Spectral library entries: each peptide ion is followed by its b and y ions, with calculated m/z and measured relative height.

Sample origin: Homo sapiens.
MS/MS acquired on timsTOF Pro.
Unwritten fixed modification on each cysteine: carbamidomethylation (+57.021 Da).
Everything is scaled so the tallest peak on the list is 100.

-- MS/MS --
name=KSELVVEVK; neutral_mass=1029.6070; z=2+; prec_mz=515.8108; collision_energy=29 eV
(246.181, 55)(y2) (375.224, 38)(y3) (458.261, 37)(b4)
(474.292, 34)(y4) (557.329, 30)(b5) (573.361, 31)(y5)
(656.398, 57)(b6) (686.445, 39)(y6) (785.440, 38)(b7)
(815.487, 52)(y7) (884.509, 6)(b8) (902.519, 100)(y8)

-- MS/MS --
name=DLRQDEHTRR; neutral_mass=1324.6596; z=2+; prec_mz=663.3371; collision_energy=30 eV
(513.278, 71)(b4) (628.305, 55)(b5) (698.369, 47)(y5)
(757.348, 100)(b6) (1151.555, 24)(b9)

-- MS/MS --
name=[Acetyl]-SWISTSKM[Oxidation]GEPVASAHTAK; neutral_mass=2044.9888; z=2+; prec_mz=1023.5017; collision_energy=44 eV
(316.129, 61)(b2) (429.213, 100)(b3) (456.257, 83)(y4)
(516.245, 49)(b4) (614.326, 72)(y6) (685.363, 71)(y7)
(1429.710, 53)(y14) (1530.758, 71)(y15) (1617.790, 24)(y16)

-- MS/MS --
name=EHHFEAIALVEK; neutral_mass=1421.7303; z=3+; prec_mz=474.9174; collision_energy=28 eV
(276.155, 36)(y2) (375.224, 61)(y3) (376.162, 56)(b6 2+)
(404.168, 56)(b3) (468.222, 72)(b8 2+) (488.308, 45)(y4)
(551.236, 46)(b4) (559.345, 100)(y5) (672.429, 57)(y6)
(680.279, 36)(b5) (743.466, 21)(y7) (751.316, 52)(b6)
(864.400, 23)(b7) (872.509, 40)(y8)

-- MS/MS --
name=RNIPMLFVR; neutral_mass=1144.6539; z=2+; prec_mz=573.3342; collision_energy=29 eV
(274.187, 24)(y2) (421.256, 20)(y3) (481.288, 39)(b4)
(612.329, 67)(b5) (665.380, 94)(y5) (725.413, 100)(b6)
(762.433, 86)(y6) (872.481, 100)(b7) (875.517, 78)(y7)
(971.549, 84)(b8) (989.560, 57)(y8)

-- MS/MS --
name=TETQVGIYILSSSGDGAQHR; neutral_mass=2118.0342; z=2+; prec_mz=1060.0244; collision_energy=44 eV
(460.204, 79)(b4) (568.295, 19)(y5) (683.322, 66)(y6)
(729.378, 74)(b7) (827.375, 45)(y8) (1001.440, 42)(y10)
(1005.525, 91)(b9) (1114.524, 17)(y11) (1118.609, 100)(b10)
(1205.641, 43)(b11) (1292.673, 40)(b12) (1390.671, 72)(y13)
(1503.755, 17)(y14) (1551.754, 43)(b15) (1560.776, 17)(y15)
(1659.845, 40)(y16)

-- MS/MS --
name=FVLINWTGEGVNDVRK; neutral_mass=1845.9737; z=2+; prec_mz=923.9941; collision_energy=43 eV
(247.144, 37)(b2) (303.214, 64)(y2) (360.228, 54)(b3)
(402.282, 50)(y3) (473.312, 20)(b4) (517.309, 40)(y4)
(587.355, 28)(b5) (631.352, 68)(y5) (730.421, 41)(y6)
(773.434, 41)(b6) (787.442, 100)(y7) (874.482, 21)(b7)
(916.485, 48)(y8) (931.504, 36)(b8) (973.506, 8)(y9)
(1074.554, 72)(y10) (1216.636, 52)(b11) (1260.633, 56)(y11)
(1374.676, 63)(y12) (1445.706, 9)(b13) (1487.760, 42)(y13)

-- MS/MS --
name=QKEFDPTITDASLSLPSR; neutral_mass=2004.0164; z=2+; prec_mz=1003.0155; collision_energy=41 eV
(359.204, 45)(y3) (386.203, 70)(b3) (472.288, 11)(y4)
(559.320, 38)(y5) (648.299, 100)(b5) (830.473, 46)(y8)
(1046.548, 51)(y10) (1175.558, 41)(b10) (1260.679, 38)(y12)
(1357.732, 54)(y13) (1472.759, 9)(y14) (1619.828, 10)(y15)
(1646.827, 36)(b15)

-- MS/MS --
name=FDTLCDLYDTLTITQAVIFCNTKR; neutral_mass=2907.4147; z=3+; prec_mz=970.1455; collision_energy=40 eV
(364.150, 89)(b3) (413.205, 17)(y6 2+) (469.747, 43)(y7 2+)
(477.234, 29)(b4) (554.800, 30)(y9 2+) (637.265, 39)(b5)
(669.353, 34)(y11 2+) (678.335, 23)(y5) (752.292, 15)(b6)
(776.419, 6)(y13 2+) (825.404, 26)(y6) (832.961, 46)(y14 2+)
(865.376, 8)(b7) (938.488, 30)(y7) (940.999, 18)(y16 2+)
(1022.530, 23)(y17 2+) (1028.439, 7)(b8) (1037.556, 22)(y8)
(1079.072, 12)(y18 2+) (1108.593, 40)(y9) (1136.586, 100)(y19 2+)
(1143.466, 20)(b9) (1216.601, 60)(y20 2+) (1236.652, 7)(y10)
(1273.143, 27)(y21 2+) (1337.699, 6)(y11) (1357.598, 7)(b11)

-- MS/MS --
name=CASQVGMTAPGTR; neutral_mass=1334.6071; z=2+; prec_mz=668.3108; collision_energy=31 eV
(232.075, 50)(b2) (319.107, 88)(b3) (333.188, 45)(y3)
(430.241, 98)(y4) (447.166, 68)(b4) (501.278, 38)(y5)
(546.234, 47)(b5) (602.326, 52)(y6) (603.255, 17)(b6)
(733.366, 59)(y7) (734.296, 33)(b7) (790.388, 100)(y8)
(835.344, 8)(b8) (889.456, 66)(y9) (906.381, 12)(b9)
(1017.515, 50)(y10) (1104.547, 59)(y11) (1175.584, 33)(y12)